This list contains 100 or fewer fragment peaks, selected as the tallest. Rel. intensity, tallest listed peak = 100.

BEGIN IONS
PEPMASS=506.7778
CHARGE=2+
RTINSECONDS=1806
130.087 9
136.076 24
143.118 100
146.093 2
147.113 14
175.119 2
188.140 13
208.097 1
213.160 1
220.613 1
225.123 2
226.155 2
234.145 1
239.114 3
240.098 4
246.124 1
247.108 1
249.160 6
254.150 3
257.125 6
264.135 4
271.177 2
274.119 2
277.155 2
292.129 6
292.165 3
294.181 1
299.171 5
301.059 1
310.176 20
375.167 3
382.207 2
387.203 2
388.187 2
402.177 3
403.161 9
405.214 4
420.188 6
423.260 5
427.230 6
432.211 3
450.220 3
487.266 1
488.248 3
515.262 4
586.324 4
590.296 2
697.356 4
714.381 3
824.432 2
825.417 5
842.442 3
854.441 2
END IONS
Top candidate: [+57.0215]-IQQYIYK (probable, 90%)
Elemental formula: C48H73N11O13
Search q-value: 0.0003
Measured neutral mass: 1011.541 Da
Order taken from the database: none
Peak annotations: 143.118 = a1 | 136.076 = immonium Y | 310.176 = y2 | 147.113 = y1 | 130.087 = y1-NH3 | 257.125 = internal QQ | 249.160 = internal YI-CO | 292.129 = internal QY | 420.188 = internal QQY | 427.230 = b3 | 423.260 = y3 | 299.171 = b2 | 825.417 = y6-NH3 | 405.214 = internal QYI | 586.324 = y4 | 264.135 = internal QY-CO | 697.356 = y5-NH3 | 292.165 = y2-H2O | 714.381 = y5 | 842.442 = y6 | 277.155 = internal YI | 590.296 = b4 | 271.177 = a2

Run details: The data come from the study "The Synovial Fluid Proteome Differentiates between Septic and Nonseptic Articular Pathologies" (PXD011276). Species sampled: Equus caballus. Recorded for this sample: material: synovial fluid; health: healthy; collection: post mortem, abattoir; extract: ProteoMiner low-abundance protein enrichment, on-bead tryptic digest. Peptides were produced with trypsin as the protease. MS/MS acquired on Q Exactive.